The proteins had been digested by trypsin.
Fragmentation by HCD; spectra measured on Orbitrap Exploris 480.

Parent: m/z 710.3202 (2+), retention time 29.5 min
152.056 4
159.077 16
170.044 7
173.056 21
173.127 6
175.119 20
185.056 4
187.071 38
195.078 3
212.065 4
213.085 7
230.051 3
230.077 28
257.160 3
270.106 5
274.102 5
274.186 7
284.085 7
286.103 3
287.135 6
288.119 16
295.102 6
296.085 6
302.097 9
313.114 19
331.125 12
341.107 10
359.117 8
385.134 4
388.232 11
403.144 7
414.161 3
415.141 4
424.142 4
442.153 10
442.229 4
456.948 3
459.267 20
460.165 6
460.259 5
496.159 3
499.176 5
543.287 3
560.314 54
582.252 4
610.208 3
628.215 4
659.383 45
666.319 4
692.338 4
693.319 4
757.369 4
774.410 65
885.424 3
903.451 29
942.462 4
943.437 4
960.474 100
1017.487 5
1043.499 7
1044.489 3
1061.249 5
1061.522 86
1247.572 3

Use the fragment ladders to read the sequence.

The neutral mass is 1418.626 Da for the 2+ precursor at m/z 710.3202.

y series, read from the C-terminus, starting from water plus a proton (19.018):
y1 175.119: +156.101 = R
y2 274.186: +99.067 = V
y3 388.232: +114.046 = N
y4 459.267: +71.035 = A
y5 560.314: +101.047 = T
y6 659.383: +99.069 = V
y7 774.410: +115.027 = D
y8 903.451: +129.041 = E
y9 960.474: +57.023 = G
y10 1061.522: +101.048 = T
Step from the last y ion to MH+: 358.11 = a gap that this step does not resolve

b series (read from the N-terminus; start 1.007, a proton):
b2 173.056: +172.049 = a gap, perhaps D + G
b3 230.077: +57.021 = G
b4 359.117: +129.040 = E
b5 460.165: +101.048 = T

What the steps support is {172.049}GETGEDVTANVR; they leave the rest open.

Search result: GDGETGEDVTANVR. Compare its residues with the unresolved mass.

GD weighs 172.048, for the gap of 172.049.
Whole peptide: calculated 1418.627 Da, measured 1418.626.

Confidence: high, 99%
Annotation: 175.119 y1; 274.186 y2; 388.232 y3; 459.267 y4; 560.314 y5; 659.383 y6; 774.410 y7; 903.451 y8; 960.474 y9; 1061.522 y10; 173.056 b2; 230.077 b3; 359.117 b4; 460.165 b5; 257.160 y2-NH3; 543.287 y5-NH3; 942.462 y9-H2O; 1044.489 y10-NH3; 212.065 b3-H2O; 341.107 b4-H2O; 442.153 b5-H2O; 499.176 b6-H2O; 628.215 b7-H2O; 331.125 a4; 159.077 TG internal; 187.071 GE internal; 270.106 GET-H2O internal; 284.085 DGE-H2O internal; 287.135 TAN internal; 288.119 GET internal; 302.097 DGE internal; 403.144 DGET internal